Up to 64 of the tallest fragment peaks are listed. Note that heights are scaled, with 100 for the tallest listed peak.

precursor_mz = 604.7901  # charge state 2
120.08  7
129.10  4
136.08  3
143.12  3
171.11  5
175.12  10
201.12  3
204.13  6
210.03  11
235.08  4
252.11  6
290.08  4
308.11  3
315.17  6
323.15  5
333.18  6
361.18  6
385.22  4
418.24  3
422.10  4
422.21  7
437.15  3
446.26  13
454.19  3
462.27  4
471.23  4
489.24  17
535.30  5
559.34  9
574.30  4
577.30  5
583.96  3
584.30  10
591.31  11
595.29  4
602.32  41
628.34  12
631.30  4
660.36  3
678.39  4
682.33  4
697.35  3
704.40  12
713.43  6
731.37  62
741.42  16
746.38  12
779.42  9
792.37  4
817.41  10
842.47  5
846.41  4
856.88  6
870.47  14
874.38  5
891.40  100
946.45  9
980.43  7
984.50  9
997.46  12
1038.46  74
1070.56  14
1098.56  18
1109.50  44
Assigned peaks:
- 120.08: immonium F
- 143.12: a2
- 171.11: b2
- 175.12: y1
- 290.08: int(C[Carbamidomethyl]E)
- 308.11: int(FC[Carbamidomethyl])
- 361.18: y3
- 437.15: int(FC[Carbamidomethyl]E)
- 471.23: y4-H2O
- 489.24: y4
- 602.32: y5
- 731.37: y6
- 891.40: y7
- 1038.46: y8
- 1109.50: y9
Likeliest peptide: VAFC[Carbamidomethyl]EIQADR
Assignment confidence: 99%
Competing matches: none found
Mass error: +0.1 ppm; Explained intensity: 53%; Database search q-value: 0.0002; Source protein: XRRM domain-containing protein (PPAR00522_LOCUS3562, A0A6U0U6J6); Residues: 44-53

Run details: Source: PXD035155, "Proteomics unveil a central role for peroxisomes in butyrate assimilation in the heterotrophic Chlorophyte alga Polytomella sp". The specimen is from Polytomella sp. SAG 198.80. Sample conditions: strain: SAG 198.80; material: cells; medium: HBP medium with butyrate (1 gC/L); time: exponential growth phase. Protein cleavage by trypsin. Mass spectrometer: Q Exactive HF.